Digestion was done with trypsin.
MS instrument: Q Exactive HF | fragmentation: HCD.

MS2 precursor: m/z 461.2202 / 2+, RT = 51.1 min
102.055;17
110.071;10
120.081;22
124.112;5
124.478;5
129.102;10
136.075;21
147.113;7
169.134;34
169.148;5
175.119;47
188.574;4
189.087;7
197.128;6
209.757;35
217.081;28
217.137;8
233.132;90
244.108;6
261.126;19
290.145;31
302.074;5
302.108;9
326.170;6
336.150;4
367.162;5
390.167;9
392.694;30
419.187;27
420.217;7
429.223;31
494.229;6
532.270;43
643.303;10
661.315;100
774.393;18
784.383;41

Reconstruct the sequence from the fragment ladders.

The precursor has m/z 461.2202 and charge 2+, which gives a neutral mass of 920.426 Da.

From a start of water plus a proton (19.018), the y ions read from the C-terminal end:
y1 175.119: +156.101 = R
y2 290.145: +115.026 = D
y3 419.187: +129.042 = E
y4 532.270: +113.083 = L/I
y5 661.315: +129.045 = E
y6 774.393: +113.078 = L/I
Beyond the last y ion, up to the whole peptide (MH+): 147.04 = M(+15.99)

b series, N-terminal end first, starting from the mass of a proton (1.007):
b2 261.126: +260.119 = a mass that would fit L/I + M(+15.99), or P + Y
b3 390.167: +129.041 = E

Peptide: M(ox)IELEDR | calculated mass: 920.427 Da. The mass differences alone cannot distinguish L from I.

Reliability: firm, 99%
Peak assignments:
y1 175.119
y2 290.145
y3 419.187
y4 532.270
y5 661.315
y6 774.393
b2 261.126
b3 390.167
y5-H2O 643.303
b2-CH4SO 197.128
b3-CH4SO 326.170
a2 233.132
precursor-CH4SO++ 429.223
imm(E) 102.055